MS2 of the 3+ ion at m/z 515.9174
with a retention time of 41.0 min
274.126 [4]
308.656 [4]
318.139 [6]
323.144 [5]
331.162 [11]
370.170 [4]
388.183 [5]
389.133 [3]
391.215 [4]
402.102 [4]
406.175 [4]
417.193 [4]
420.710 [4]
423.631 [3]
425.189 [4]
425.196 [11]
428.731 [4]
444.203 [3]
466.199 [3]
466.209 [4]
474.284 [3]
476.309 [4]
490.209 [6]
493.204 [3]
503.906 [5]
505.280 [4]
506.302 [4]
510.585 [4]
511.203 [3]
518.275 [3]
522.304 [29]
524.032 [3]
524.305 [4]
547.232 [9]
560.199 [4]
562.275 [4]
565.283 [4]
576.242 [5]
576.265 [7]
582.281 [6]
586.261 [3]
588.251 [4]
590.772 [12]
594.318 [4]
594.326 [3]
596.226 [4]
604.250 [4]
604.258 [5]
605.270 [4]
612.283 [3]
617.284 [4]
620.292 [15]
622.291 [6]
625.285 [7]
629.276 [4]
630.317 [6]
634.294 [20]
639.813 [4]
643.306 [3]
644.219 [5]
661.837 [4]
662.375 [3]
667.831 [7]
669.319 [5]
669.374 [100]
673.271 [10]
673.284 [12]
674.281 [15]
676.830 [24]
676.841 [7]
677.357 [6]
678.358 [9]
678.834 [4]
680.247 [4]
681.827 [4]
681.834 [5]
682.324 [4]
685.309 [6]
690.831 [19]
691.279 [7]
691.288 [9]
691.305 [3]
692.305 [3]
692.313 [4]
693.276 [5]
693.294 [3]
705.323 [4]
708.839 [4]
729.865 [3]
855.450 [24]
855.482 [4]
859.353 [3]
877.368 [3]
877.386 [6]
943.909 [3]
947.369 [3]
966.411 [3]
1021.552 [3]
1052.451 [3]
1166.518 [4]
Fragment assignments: b5++ 274.126 | b3 331.162 | int. DSEG 389.133 | y4-NH3 505.280 | y4 522.304 | b5 547.232 | a6 576.265 | b10++ 590.772 | b6 604.258 | b11-H2O++ 625.285 | b11++ 634.294 | y5 669.374 | b7-H2O 673.284 | b12-H2O++ 681.827 | b12-NH3++ 682.324 | b12++ 690.831 | b7 691.288 | y12++ 729.865 | y6 855.450 | b8-H2O 859.353 | b8 877.368
Rank 1: SKDSEGSWFRSLF
Posterior probability: 99%
Precursor mass error: +2.9 ppm; Matched intensity: 43%; Backbone bonds with an ion: 10 of 12; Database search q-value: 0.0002; Organism: Mus musculus

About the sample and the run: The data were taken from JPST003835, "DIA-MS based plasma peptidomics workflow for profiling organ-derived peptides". Source species: Mus musculus. Experimental condition: material: liver; extract: endogenous peptide extract. Digestion enzyme: none used. Instrument | timsTOF HT.